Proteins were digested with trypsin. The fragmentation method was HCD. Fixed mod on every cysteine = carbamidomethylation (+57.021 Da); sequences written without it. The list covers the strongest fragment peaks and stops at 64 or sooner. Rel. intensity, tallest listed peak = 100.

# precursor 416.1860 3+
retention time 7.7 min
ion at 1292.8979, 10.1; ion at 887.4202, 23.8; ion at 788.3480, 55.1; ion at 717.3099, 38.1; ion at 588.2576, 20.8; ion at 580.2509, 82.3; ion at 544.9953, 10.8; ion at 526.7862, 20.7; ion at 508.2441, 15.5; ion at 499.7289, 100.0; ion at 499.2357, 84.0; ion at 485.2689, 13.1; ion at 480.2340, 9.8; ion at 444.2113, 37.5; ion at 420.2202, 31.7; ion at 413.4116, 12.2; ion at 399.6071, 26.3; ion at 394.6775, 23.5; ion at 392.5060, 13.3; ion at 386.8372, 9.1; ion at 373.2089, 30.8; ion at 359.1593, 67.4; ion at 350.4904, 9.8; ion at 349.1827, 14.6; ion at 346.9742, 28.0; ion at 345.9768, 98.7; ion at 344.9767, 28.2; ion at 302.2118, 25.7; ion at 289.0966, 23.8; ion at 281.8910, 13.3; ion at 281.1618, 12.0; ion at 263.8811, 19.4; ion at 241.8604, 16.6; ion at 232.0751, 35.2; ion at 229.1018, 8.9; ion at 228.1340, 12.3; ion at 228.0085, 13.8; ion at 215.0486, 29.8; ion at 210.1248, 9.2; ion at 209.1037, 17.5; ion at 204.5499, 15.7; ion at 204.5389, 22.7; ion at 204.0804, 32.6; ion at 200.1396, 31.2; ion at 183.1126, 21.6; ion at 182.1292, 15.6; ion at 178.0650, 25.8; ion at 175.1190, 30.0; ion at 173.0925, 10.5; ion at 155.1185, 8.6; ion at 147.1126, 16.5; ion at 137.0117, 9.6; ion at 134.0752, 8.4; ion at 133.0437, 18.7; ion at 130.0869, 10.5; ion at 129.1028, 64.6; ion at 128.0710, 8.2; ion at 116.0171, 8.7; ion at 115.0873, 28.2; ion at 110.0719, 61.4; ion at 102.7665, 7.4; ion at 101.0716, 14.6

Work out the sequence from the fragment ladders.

In neutral form, the 3+ precursor at m/z 416.1860 has a mass of 1245.536 Da.

Here is the y series, read from the C-terminus and starting from water plus a proton (19.018):
y1 175.1190: +156.1012 = R
y3 349.1827: +174.0637 = a mass that would fit S + S
y4 420.2202: +71.0375 = A
y5 580.2509: +160.0307 = C(+57.02)
y6 717.3099: +137.0590 = H
y7 788.3480: +71.0381 = A
y8 887.4202: +99.0722 = V
Between the last y ion and the whole peptide (MH+): 359.12 = a gap (residues unknown)

What the steps support is [gap 359.12]VAHCA[gap 174.0637]R; they leave the rest open.

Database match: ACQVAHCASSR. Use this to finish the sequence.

AC[Carbamidomethyl]Q weighs 359.126, for the gap of 359.12.
SS weighs 174.064, for the gap of 174.0637.
Its calculated mass is 1245.534 Da, and the precursor gives 1245.536.

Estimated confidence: 99%
Peak annotations:
| m/z | ion |
|---|---|
| 175.12 | y1+ |
| 349.18 | y3+ |
| 420.22 | y4+ |
| 580.25 | y5+ |
| 717.31 | y6+ |
| 359.16 | y6++ |
| 788.35 | y7+ |
| 394.68 | y7++ |
| 887.42 | y8+ |
| 444.21 | y8++ |
| 508.24 | y9++ |
| 588.26 | y10++ |
| 392.51 | y10+++ |
| 232.08 | b2+ |
| 499.24 | y9-H2O++ |
| 499.73 | y9-NH3++ |
| 204.08 | a2+ |
| 200.14 | int(QV-CO) |
| 209.10 | int(AH) |
| 228.13 | int(QV) |
| 289.10 | int(CQ) |
| 101.07 | immonium Q |
| 110.07 | immonium H |
| 133.04 | immonium C(cam) |